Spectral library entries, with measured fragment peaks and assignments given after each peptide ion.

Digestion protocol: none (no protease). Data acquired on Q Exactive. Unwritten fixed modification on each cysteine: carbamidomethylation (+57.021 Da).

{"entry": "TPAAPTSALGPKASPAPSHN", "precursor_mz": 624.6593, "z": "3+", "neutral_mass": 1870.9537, "ions": [[141.102,19,"internal PA-CO"],[155.082,5,"internal GP"],[169.097,41,"internal PA"],[171.113,75,"a2"],[173.092,4],[181.098,6,"b2-H2O"],[198.125,5],[199.108,77,"b2"],[204.087,17],[211.118,5],[226.118,6],[240.135,38,"internal PAA"],[244.092,5],[252.109,8,"y2-H2O"],[252.134,37,"b3-H2O"],[265.146,42],[268.129,8],[269.161,5],[270.121,49,"y2"],[270.145,96,"b3"],[313.187,10,"a4"],[322.151,8,"internal PSH"],[323.171,22,"b4-H2O"],[341.182,49,"b4"],[350.678,24],[357.154,9,"y3"],[357.177,25,"internal APTS"],[404.200,7],[437.178,9,"y4-NH3"],[452.252,6],[454.204,63,"y4"],[470.260,9,"internal PTSAL"],[507.265,7],[511.266,24],[526.277,7],[557.292,8],[583.620,9],[590.977,26,"y19^3"],[591.645,8],[603.299,9],[608.548,11],[614.340,7],[622.293,32,"y6"],[627.835,25],[667.346,21,"y14^2"],[691.366,8],[696.362,32],[700.370,10],[717.870,10,"y15^2"],[757.409,9],[766.336,9],[766.398,100,"y16^2"],[780.358,8,"y8"],[784.392,11],[793.411,25,"b18-NH3^2"],[801.917,45],[823.389,9],[837.434,42,"y18^2"],[984.981,8],[1005.508,28,"y10"],[1062.531,60,"y11"],[1078.586,36],[1175.621,10,"y12"],[1262.681,10]]}
Estimated confidence: confident

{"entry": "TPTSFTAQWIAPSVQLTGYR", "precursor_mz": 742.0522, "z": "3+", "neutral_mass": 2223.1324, "ions": [[159.092,49,"immonium W"],[170.060,3],[173.129,2],[175.119,5,"y1"],[177.087,3],[185.092,5,"internal PS"],[187.087,4],[200.103,3,"internal AQ"],[203.103,3],[213.123,4],[244.093,2],[266.150,3],[395.204,3,"y3"],[412.219,10,"internal PSVQ"],[496.251,14,"y4"],[510.778,15,"y9^2"],[516.247,6,"b5-H2O"],[546.293,4,"y10^2"],[552.245,4],[609.336,6,"y5"],[617.294,4,"b6-H2O"],[635.305,6,"b6"],[688.329,10,"b7-H2O"],[706.345,4,"b7"],[723.368,10],[737.395,22,"y6"],[816.393,17,"b8-H2O"],[834.401,34,"b8"],[836.462,11,"y7"],[923.499,18,"y8"],[1002.462,5,"b9-H2O"],[1020.555,100,"y9"],[1091.585,53,"y10"],[1204.667,5,"y11"]]}
Estimated confidence: confident

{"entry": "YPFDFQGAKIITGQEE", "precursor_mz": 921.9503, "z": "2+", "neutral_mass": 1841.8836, "ions": [[148.061,14,"y1"],[169.868,9],[186.088,22,"internal QG"],[199.108,11],[204.087,17],[213.087,10],[227.102,10],[233.128,69,"a2"],[241.082,26],[245.128,20,"internal PF"],[258.110,13,"internal QE"],[259.092,100,"y2-H2O"],[261.124,66,"b2"],[263.104,13,"internal FD"],[276.102,11],[287.135,48,"internal TGQ"],[298.103,15],[315.131,15,"internal GQE"],[360.155,71,"internal PFD"],[399.152,17],[400.220,17,"internal ITGQ"],[408.192,18,"b3"],[416.179,44,"internal TGQE"],[445.157,18,"y4-NH3"],[500.429,15],[523.219,70,"b4"],[563.232,24,"y5"],[635.282,19,"internal PFDFQ"],[640.298,15],[642.292,40],[688.321,16],[763.343,15],[798.347,17,"b6"],[916.496,15],[918.493,17],[926.406,44,"b8"],[943.426,19],[1045.558,20,"y10"],[1054.500,50,"b9"],[1156.585,20,"y11-NH3"],[1167.583,55,"b10"],[1280.671,41,"b11"],[1320.678,18,"y12"],[1562.786,19],[1582.772,21,"y14"]]}
Estimated confidence: probable

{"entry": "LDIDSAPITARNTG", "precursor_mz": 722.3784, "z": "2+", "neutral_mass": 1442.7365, "ions": [[142.183,1],[159.092,1],[163.072,1],[169.098,1,"internal AP"],[183.113,3],[183.150,2,"internal PI-CO"],[185.056,2,"internal DS-H2O"],[185.092,2],[189.087,1],[197.129,2,"internal IT-H2O"],[198.852,1],[201.124,12,"a2"],[203.066,2,"internal DS"],[211.145,2,"internal PI"],[213.086,1],[215.139,2,"internal IT"],[229.118,16,"b2"],[240.135,1],[256.093,7],[274.104,5,"y3-NH3"],[298.140,2,"internal IDS-H2O"],[300.155,2],[316.151,3,"internal IDS"],[341.182,2],[344.145,2,"internal DID"],[369.177,6],[387.188,3,"internal IDSA"],[413.168,2],[431.177,2,"internal DIDS"],[447.230,3,"y4"],[457.230,2,"b4"],[484.204,7],[502.213,5],[516.875,2],[518.270,2,"y5"],[619.316,11,"y6"],[732.397,2,"y7"],[748.421,3],[748.922,6],[812.430,6,"y8-NH3"],[829.454,100,"y8"],[858.470,2],[879.921,5],[900.492,17,"y9"],[940.501,2],[987.522,23,"y10"],[1102.552,21,"y11"],[1215.633,2,"y12"]]}
Estimated confidence: confident